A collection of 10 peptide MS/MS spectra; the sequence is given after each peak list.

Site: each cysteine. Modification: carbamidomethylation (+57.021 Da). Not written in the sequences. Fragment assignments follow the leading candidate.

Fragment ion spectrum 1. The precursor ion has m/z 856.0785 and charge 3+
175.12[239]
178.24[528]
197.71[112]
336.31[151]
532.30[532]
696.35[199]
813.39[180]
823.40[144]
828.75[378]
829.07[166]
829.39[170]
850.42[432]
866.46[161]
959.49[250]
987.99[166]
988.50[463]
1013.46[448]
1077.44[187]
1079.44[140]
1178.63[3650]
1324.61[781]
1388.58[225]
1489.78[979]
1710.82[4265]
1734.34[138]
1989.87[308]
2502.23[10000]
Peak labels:
175.12	y1
532.30	y9++
850.42	parent-NH3+++
866.46	y15++
959.49	y17++
1013.46	b9-CH4SO
1077.44	b9
1178.63	y10
1324.61	b12-CH4SO
1388.58	b12
1489.78	y13
Top candidate: ERDTM(ox)GELEVPDDRLYGAQTVR - 90%
Backbone bonds with an ion: 6 of 21
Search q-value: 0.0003
From protein: fumarate hydratase (LOC113495603, A0A7E5VPI4)
Taxon: Trichoplusia ni

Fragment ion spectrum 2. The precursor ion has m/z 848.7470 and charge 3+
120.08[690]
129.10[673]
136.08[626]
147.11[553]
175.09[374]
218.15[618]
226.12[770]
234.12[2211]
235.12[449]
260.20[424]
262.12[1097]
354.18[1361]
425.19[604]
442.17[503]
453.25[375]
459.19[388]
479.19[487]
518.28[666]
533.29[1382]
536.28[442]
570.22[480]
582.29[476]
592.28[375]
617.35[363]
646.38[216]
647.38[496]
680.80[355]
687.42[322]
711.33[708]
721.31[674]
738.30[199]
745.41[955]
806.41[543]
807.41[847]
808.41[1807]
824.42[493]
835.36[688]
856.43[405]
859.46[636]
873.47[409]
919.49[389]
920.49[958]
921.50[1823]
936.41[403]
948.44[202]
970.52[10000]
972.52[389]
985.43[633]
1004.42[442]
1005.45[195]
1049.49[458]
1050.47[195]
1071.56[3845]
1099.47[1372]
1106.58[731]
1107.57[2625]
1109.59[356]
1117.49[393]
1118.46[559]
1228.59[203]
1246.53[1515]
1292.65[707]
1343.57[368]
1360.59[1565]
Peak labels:
120.08	imm F
129.10	y1-H2O
136.08	imm Y
147.11	y1
226.12	int PQ
234.12	a2
260.20	y2
262.12	b2
354.18	int PQQ
425.19	b3
453.25	int PQQV
479.19	int PHED
518.28	y4
536.28	y9++
582.29	int PQQVE
592.28	int PHEDI
617.35	y5
680.80	b11++
711.33	int PQQVEE
721.31	int PHEDIE
745.41	y6
856.43	y7-NH3
873.47	y7
970.52	y8
1004.42	b8
1005.45	b17-NH3++
1071.56	y9
1099.47	b9-H2O
1117.49	b9
1246.53	b10
1343.57	b11-NH3
1360.59	b11
Top candidate: NFYTPHEDIENLTPQQVEELK - 99%
Backbone bonds with an ion: 14 of 20
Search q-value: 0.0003
From protein: RNA helicase (LOC113501764, A0A7E5WDM0)
Taxon: Trichoplusia ni

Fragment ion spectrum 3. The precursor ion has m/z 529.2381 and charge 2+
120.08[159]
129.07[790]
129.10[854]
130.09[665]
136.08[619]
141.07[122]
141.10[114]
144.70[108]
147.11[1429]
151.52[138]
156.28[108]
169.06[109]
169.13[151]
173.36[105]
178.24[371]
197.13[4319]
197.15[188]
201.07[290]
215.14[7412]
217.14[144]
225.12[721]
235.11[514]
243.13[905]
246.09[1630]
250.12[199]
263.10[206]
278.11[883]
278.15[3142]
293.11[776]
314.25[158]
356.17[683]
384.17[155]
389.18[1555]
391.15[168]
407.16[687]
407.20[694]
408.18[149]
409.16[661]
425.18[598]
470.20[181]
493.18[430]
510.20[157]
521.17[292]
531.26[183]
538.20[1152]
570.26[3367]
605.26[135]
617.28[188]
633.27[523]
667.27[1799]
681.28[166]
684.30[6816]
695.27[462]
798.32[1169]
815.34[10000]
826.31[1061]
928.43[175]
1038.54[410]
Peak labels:
129.10	y1-H2O
130.09	y1-NH3
136.08	imm Y
147.11	y1
215.14	a2
225.12	b2-H2O
243.13	b2
246.09	int MN
250.12	int NY-CO
278.11	int NY
278.15	y2
293.11	int YE
356.17	b3-H2O
389.18	y3-H2O
407.16	int NYE
407.20	y3
408.18	y6++
409.16	int MNY
538.20	int MNYE
570.26	y4
633.27	b5-H2O
667.27	y5-NH3
684.30	y5
798.32	y6-NH3
815.34	y6
928.43	y7
Top candidate: EIMNYEMK - 99%
Backbone bonds with an ion: 7 of 7
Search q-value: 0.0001

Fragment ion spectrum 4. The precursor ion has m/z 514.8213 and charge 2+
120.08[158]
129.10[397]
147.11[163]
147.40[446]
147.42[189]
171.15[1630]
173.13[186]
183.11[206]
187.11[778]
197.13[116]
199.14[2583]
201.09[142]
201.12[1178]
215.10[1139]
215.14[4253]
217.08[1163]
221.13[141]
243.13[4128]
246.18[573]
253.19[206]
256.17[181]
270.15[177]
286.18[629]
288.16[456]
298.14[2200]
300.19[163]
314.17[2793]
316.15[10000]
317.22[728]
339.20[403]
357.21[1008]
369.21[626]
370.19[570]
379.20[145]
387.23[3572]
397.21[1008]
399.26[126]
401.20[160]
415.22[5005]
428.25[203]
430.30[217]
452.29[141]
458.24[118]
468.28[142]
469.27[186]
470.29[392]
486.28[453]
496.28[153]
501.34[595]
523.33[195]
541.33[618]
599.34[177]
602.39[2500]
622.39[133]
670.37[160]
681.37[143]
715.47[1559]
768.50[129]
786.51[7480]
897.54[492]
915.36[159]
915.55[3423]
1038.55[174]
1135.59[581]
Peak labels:
129.10	y1-H2O
147.11	y1
201.09	int EA
215.14	a2
243.13	b2
246.18	y2
256.17	int ALA
286.18	a3
300.19	y3-NH3
314.17	b3
317.22	y3
357.21	int ALTA
399.26	int LTAL
415.22	int EALT
430.30	y4
501.34	y5
599.34	b6
602.39	y6
715.47	y7
768.50	y8-H2O
786.51	y8
897.54	y9-H2O
915.55	y9
Top candidate: IEALTALAVK - 99%
Backbone bonds with an ion: 9 of 9
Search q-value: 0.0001
From protein: ATP-dependent RNA helicase (LOC113496753, A0A7E5VUR3)
Taxon: Trichoplusia ni

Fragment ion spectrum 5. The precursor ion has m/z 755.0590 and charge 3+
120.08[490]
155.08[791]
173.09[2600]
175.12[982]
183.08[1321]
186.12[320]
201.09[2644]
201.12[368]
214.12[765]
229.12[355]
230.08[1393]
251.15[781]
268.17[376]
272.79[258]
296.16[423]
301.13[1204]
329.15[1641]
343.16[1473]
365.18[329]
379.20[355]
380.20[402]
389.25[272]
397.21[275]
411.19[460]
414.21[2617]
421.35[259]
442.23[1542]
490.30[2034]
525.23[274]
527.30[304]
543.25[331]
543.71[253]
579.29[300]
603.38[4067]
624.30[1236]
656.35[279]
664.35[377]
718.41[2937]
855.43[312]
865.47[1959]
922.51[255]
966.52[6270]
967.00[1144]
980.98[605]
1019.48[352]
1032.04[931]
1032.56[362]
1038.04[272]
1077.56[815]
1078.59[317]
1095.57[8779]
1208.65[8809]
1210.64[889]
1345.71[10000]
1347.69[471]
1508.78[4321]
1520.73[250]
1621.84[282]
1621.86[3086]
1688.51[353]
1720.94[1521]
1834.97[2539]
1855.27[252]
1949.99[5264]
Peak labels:
120.08	imm F
173.09	a2
175.12	y1
183.08	b2-H2O
186.12	y3-H2O++
201.09	b2
201.12	int LD-CO
214.12	int NV
229.12	int LD
230.08	int DN
251.15	int HL
296.16	b3-H2O
301.13	int YH
329.15	int DNV
343.16	int LDN
380.20	int HLE
389.25	y3
411.19	b4-H2O
414.21	int IYH
442.23	int LDNV
490.30	y4
525.23	b5-H2O
527.30	int IYHL
543.25	int YHLE
603.38	y5
624.30	b6-H2O
664.35	y11-H2O++
718.41	y6
865.47	y7
966.52	y8
967.00	y16-NH3++
1032.04	y17++
1077.56	y9-H2O
1095.57	y9
1208.65	y10
1345.71	y11
1508.78	y12
1621.86	y13
1720.94	y14
1834.97	y15
1949.99	y16
Top candidate: EALDNVIYHLETFDITTIR - 99%
Backbone bonds with an ion: 16 of 18
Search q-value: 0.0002
From protein: Asparagine synthetase [glutamine-hydrolyzing] (LOC113495260, A0A7E5VN03)
Taxon: Trichoplusia ni

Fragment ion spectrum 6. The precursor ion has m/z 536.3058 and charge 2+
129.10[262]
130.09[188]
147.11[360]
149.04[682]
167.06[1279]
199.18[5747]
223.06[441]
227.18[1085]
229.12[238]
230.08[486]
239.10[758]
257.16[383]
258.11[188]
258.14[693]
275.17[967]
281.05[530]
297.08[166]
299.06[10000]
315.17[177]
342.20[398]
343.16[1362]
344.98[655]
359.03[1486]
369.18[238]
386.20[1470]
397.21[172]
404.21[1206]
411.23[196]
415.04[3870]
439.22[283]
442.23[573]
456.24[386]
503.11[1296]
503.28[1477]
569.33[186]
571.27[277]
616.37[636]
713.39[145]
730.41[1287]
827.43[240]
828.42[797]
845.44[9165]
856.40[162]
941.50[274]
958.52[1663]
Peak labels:
129.10	y1-H2O
130.09	y1-NH3
147.11	y1
199.18	a2
227.18	b2
229.12	int ID
230.08	int DN
257.16	y2-H2O
258.11	int EQ
258.14	y2-NH3
275.17	y2
342.20	b3
343.16	int IDN
386.20	y3-H2O
404.21	y3
439.22	b4-NH3
442.23	int DNLV
456.24	b4
503.28	y4
569.33	b5
616.37	y5
713.39	y6-NH3
730.41	y6
827.43	y7-H2O
828.42	y7-NH3
845.44	y7
941.50	y8-NH3
958.52	y8
Top candidate: LIDNLVEQK - 99%
Backbone bonds with an ion: 8 of 8
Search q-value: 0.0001
From protein: tRNA dimethylallyltransferase (LOC113497756, A0A7E5VY96)
Taxon: Trichoplusia ni

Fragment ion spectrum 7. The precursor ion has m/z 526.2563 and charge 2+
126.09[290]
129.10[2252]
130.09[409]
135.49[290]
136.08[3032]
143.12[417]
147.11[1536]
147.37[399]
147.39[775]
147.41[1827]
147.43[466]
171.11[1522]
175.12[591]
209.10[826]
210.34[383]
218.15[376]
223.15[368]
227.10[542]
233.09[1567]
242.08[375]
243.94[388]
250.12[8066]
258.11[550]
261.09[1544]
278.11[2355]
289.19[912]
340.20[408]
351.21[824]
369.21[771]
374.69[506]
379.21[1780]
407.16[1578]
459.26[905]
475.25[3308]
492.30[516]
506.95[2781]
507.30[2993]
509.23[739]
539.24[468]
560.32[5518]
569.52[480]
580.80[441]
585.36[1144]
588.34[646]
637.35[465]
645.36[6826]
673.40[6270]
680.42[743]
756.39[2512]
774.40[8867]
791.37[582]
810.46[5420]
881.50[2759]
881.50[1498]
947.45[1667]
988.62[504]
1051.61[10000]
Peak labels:
129.10	y1-H2O
130.09	y1-NH3
136.08	imm Y
147.11	y1
218.15	y2
250.12	a2
258.11	int GEA
261.09	b2-NH3
278.11	b2
289.19	y3
407.16	b3
475.25	y5
588.34	y6
645.36	y7
756.39	y8-H2O
774.40	y8
Top candidate: NYEGIGEAAK - 99%
Backbone bonds with an ion: 7 of 9
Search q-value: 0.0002

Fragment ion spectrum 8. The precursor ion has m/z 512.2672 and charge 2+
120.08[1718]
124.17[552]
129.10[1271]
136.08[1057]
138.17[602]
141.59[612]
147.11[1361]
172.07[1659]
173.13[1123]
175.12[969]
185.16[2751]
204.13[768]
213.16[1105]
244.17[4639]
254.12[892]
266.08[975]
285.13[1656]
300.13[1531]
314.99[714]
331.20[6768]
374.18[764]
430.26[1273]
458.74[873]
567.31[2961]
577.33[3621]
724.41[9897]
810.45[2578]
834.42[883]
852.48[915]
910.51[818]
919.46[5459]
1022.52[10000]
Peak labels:
120.08	imm F
129.10	y1-H2O
147.11	y1
172.07	b2
244.17	y2
300.13	b3
331.20	y3
430.26	y4
577.33	y5
724.41	y6
Top candidate: NGQFFVSPK - 99%
Backbone bonds with an ion: 7 of 8
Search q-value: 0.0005
From protein: Uncharacterized protein LOC113499599 (LOC113499599, A0A7E5W5F9)
Taxon: Trichoplusia ni

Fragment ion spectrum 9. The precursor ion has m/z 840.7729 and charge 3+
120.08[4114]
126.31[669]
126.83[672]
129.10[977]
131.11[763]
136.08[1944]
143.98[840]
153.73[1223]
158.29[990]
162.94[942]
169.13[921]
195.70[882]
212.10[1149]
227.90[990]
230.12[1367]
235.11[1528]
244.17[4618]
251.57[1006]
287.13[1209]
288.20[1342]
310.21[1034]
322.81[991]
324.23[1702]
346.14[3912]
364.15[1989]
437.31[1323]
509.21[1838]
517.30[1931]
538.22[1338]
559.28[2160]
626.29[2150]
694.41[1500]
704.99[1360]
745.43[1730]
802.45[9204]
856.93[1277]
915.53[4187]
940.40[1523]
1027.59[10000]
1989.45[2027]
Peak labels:
120.08	imm F
129.10	y1-H2O
136.08	imm Y
235.11	a2
244.17	y2
346.14	b3-H2O
364.15	b3
509.21	b4-H2O
626.29	b5
745.43	y7
802.45	y8
915.53	y9
940.40	b8
Top candidate: DFTYVAQDPVDQLLLGPAYGIPK - 90%
Backbone bonds with an ion: 7 of 22
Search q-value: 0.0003

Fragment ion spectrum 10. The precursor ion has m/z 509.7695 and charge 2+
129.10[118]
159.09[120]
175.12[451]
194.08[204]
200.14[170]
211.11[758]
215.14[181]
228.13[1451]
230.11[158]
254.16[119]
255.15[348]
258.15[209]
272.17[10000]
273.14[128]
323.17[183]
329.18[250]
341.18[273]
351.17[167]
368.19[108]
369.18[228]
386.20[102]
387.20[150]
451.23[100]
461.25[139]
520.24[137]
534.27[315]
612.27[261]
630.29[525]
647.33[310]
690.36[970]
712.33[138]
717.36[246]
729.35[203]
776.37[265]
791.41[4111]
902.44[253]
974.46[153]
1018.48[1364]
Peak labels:
175.12	y1
200.14	a2
211.11	b2-NH3
228.13	b2
230.11	int QT
254.16	y2-H2O
255.15	y2-NH3
258.15	int TGV
272.17	y2
329.18	b3
368.19	b4-H2O
369.18	b4-NH3
386.20	b4
387.20	y3
451.23	y8-H2O++
534.27	y4
690.36	y6
729.35	b7-H2O
791.41	y7
902.44	y8-NH3
Top candidate: VQTGVFDPR - 99%
Backbone bonds with an ion: 7 of 8
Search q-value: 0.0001

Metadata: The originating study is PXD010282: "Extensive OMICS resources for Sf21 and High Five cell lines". Species in the dataset: Spodoptera frugiperda and Trichoplusia ni. Digestion of the proteins employed trypsin. Peaks come from MaxQuant's processed lists, in which most multiply charged fragments are given as 1+.